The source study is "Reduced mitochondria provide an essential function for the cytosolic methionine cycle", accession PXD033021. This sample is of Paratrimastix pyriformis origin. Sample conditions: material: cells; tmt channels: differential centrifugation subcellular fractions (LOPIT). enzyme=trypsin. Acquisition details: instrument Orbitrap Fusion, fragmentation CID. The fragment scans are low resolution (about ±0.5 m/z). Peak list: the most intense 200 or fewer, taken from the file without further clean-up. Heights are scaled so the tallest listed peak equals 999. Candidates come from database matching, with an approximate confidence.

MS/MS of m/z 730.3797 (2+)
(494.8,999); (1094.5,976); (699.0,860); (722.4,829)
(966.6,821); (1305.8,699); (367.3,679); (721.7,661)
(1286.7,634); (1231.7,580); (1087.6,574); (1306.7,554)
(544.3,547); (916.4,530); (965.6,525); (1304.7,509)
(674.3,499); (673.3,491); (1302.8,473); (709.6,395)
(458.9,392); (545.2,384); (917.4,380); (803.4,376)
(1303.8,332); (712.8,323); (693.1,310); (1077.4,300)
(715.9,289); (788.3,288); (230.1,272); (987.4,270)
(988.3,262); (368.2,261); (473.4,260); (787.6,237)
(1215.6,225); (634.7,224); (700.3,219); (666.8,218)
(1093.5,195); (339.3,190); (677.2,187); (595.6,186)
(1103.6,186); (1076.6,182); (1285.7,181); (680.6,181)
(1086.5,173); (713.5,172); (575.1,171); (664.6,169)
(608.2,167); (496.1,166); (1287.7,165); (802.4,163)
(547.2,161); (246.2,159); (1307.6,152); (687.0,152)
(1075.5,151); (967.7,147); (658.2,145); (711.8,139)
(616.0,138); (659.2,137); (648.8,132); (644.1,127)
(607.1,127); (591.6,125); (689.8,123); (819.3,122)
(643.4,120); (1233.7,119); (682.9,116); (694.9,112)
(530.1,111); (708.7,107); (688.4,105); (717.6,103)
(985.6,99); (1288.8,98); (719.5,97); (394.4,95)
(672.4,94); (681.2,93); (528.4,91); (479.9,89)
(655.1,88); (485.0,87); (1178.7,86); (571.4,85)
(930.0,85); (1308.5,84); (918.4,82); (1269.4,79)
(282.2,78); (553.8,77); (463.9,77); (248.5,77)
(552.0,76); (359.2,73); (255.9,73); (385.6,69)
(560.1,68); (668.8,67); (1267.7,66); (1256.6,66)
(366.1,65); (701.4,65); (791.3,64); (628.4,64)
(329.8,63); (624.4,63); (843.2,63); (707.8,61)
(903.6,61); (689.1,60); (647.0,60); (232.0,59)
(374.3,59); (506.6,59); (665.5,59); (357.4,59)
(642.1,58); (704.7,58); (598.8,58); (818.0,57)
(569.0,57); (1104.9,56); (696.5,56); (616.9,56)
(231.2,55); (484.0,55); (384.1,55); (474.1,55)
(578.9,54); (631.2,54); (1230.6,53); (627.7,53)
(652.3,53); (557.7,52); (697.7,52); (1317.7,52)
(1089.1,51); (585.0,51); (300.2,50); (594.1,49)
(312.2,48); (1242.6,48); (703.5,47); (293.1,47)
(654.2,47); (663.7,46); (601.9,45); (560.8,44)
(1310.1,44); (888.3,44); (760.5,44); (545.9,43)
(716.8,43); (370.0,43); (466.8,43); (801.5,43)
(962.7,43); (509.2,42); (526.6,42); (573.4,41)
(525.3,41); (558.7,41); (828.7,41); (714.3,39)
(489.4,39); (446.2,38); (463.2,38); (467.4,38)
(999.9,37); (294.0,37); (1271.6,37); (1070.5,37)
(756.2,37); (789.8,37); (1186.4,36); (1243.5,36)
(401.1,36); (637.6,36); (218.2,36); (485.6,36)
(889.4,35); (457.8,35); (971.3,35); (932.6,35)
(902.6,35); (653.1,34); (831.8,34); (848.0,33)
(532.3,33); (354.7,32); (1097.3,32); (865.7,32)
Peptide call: (tmt)-HQYEEAVQAR
Match probability: 0.99
Runners-up: none found
Modified residues: a TMT 6/10/11-plex tag on the N-terminus
Molecular formula: C60[13C]4H99N18[15N]O20
Calculated mass: 1458.7418 Da
Intensity explained: 18%
Backbone bonds with an ion: 9 of 9
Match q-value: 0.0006
From protein: Uncharacterized protein (PAPYR_629, A0ABQ8UZ27)
Order not fixed by the main ion series: none
Peak annotations: 246.2 y2, 367.3 b1, 374.3 y3, 458.9 b5^2, 544.3 y5, 673.3 y6, 721.7 p-H2O^2, 802.4 y7, 916.4 b5, 917.4 b5+i, 965.6 y8, 987.4 b6, 1075.5 y9-H2O, 1086.5 b7, 1093.5 y9, 1267.7 b9-H2O, 1285.7 b9